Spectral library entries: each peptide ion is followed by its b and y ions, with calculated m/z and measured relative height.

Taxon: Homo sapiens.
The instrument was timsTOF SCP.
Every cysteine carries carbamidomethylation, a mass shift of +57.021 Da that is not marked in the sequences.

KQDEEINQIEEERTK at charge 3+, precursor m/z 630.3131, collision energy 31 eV
mz=372.188 int=53 b3,
mz=404.262 int=31 y3,
mz=429.204 int=72 b7 2+,
mz=452.740 int=62 y7 2+,
mz=493.233 int=78 b8 2+,
mz=501.230 int=53 b4,
mz=516.770 int=81 y8 2+,
mz=533.304 int=56 y4,
mz=573.791 int=62 y9 2+,
mz=630.273 int=29 b5,
mz=630.333 int=100 y10 2+,
mz=662.347 int=49 y5,
mz=678.818 int=67 b11 2+,
mz=743.339 int=19 b12 2+,
mz=743.357 int=85 b6,
mz=791.389 int=71 y6,
mz=816.889 int=85 y13 2+,
mz=857.400 int=13 b7,
mz=871.913 int=39 b14 2+,
mz=880.919 int=54 y14 2+,
mz=904.473 int=89 y7,
mz=985.458 int=23 b8,
mz=1032.532 int=49 y8,
mz=1146.575 int=19 y9

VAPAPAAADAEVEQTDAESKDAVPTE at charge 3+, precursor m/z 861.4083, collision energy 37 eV
mz=268.166 int=48 b3,
mz=339.203 int=28 b4,
mz=346.161 int=100 y3,
mz=445.229 int=45 y4,
mz=507.293 int=34 b6,
mz=578.330 int=42 b7,
mz=631.293 int=39 y6,
mz=649.367 int=24 b8,
mz=759.388 int=19 y7,
mz=835.431 int=24 b10,
mz=846.420 int=29 y8,
mz=964.473 int=28 b11,
mz=976.466 int=36 b20 2+,
mz=1046.500 int=33 y10,
mz=1119.032 int=30 b23 2+,
mz=1122.511 int=26 y22 2+,
mz=1192.584 int=41 b13

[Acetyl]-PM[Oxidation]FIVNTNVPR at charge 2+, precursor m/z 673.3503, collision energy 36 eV
mz=272.172 int=49 y2,
mz=287.106 int=100 b2,
mz=371.240 int=31 y3,
mz=434.174 int=76 b3,
mz=485.283 int=45 y4,
mz=547.258 int=100 b4,
mz=586.331 int=37 y5,
mz=646.327 int=15 b5,
mz=700.374 int=76 y6,
mz=799.442 int=59 y7,
mz=861.417 int=18 b7,
mz=912.526 int=27 y8,
mz=1059.595 int=18 y9,
mz=1206.630 int=4 y10

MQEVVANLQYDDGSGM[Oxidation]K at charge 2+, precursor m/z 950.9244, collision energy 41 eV
mz=351.170 int=87 y3,
mz=389.149 int=63 b3,
mz=488.217 int=100 b4,
mz=495.223 int=88 y5,
mz=587.286 int=88 b5,
mz=610.250 int=76 y6,
mz=658.323 int=43 b6,
mz=725.277 int=35 y7,
mz=888.340 int=54 y8,
mz=1013.508 int=59 b9,
mz=1016.399 int=63 y9,
mz=1129.483 int=61 y10,
mz=1314.563 int=98 y12,
mz=1413.631 int=57 y13,
mz=1512.700 int=75 y14

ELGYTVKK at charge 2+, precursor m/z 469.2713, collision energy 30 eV
mz=275.208 int=67 y2,
mz=374.276 int=57 y3,
mz=475.324 int=49 y4,
mz=638.387 int=79 y5,
mz=695.409 int=100 y6,
mz=808.493 int=53 y7

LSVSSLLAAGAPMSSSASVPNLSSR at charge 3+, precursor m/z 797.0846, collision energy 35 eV
mz=300.192 int=54 b3,
mz=337.185 int=92 y6 2+,
mz=349.183 int=78 y3,
mz=387.224 int=31 b4,
mz=474.256 int=86 b5,
mz=576.310 int=52 y5,
mz=587.340 int=43 b6,
mz=673.363 int=87 y6,
mz=700.424 int=34 b7,
mz=710.348 int=98 y14 2+,
mz=771.461 int=64 b8,
mz=772.431 int=43 y7,
mz=809.896 int=58 y17 2+,
mz=842.498 int=49 b9,
mz=845.415 int=100 y18 2+,
mz=859.463 int=57 y8,
mz=899.520 int=21 b10,
mz=930.500 int=56 y9,
mz=958.499 int=69 y20 2+,
mz=970.557 int=45 b11,
mz=1017.532 int=29 y10,
mz=1045.531 int=60 y22 2+,
mz=1067.609 int=29 b12,
mz=1104.564 int=28 y11

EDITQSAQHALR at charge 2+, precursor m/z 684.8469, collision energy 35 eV
mz=245.077 int=32 b2,
mz=288.203 int=36 y2,
mz=358.161 int=49 b3,
mz=359.240 int=41 y3,
mz=459.209 int=35 b4,
mz=496.299 int=100 y4,
mz=587.267 int=53 b5,
mz=624.358 int=46 y5,
mz=695.395 int=53 y6,
mz=745.336 int=23 b7,
mz=782.427 int=77 y7,
mz=910.485 int=32 y8,
mz=1010.454 int=41 b9,
mz=1011.533 int=24 y9,
mz=1081.491 int=42 b10,
mz=1194.575 int=23 b11

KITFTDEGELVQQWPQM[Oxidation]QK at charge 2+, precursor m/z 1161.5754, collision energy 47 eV
mz=422.207 int=86 y3,
mz=591.350 int=65 b5,
mz=647.318 int=82 y5,
mz=706.377 int=81 b6,
mz=833.397 int=78 y6,
mz=1089.515 int=30 y8,
mz=1134.568 int=100 b10,
mz=1233.636 int=38 b11